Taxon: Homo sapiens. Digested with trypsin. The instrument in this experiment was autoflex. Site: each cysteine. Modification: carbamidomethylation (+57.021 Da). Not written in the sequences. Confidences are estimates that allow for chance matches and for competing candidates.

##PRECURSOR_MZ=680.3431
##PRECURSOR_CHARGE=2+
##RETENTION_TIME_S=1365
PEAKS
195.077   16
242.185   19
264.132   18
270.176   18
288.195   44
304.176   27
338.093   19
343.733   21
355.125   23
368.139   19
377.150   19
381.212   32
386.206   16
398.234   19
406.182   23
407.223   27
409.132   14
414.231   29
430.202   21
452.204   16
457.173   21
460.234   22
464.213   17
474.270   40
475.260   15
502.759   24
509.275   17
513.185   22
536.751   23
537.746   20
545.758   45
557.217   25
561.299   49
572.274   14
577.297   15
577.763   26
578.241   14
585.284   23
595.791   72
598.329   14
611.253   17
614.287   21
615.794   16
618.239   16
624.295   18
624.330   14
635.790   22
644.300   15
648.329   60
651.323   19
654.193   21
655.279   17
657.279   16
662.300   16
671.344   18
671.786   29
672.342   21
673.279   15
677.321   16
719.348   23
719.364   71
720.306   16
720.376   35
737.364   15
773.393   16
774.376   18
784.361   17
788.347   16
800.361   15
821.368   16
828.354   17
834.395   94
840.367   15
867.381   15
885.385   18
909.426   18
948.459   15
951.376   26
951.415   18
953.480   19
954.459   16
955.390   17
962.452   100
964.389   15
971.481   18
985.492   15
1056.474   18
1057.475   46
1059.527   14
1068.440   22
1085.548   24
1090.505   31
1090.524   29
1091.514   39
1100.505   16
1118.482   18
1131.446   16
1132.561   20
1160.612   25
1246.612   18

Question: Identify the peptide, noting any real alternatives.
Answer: LGVQQDASSADIR, probability 99%

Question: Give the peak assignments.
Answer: 242.19 [a3] | 270.18 [b3] | 381.21 [b4-NH3] | 386.21 [y3-NH3] | 398.23 [b4] | 474.27 [y4] | 509.28 [b5-NH3] | 536.75 [y10-H2O^2] | 545.76 [y10^2] | 561.30 [y5] | 624.30 [b6-NH3] | 648.33 [y6] | 671.34 [precursor-H2O^2] | 719.36 [y7] | 834.40 [y8] | 962.45 [y9] | 1090.51 [y10] | 1091.51 [y10 isotope] | 1246.61 [y12]

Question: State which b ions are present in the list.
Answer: b3 and b4.

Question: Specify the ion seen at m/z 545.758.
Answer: Peak at m/z 545.758, assigned y10^2: the last 10 residues (QQDASSADIR), charge 2+.

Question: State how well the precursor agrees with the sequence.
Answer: Theoretical m/z = 680.3468, thus error = -5.4 ppm.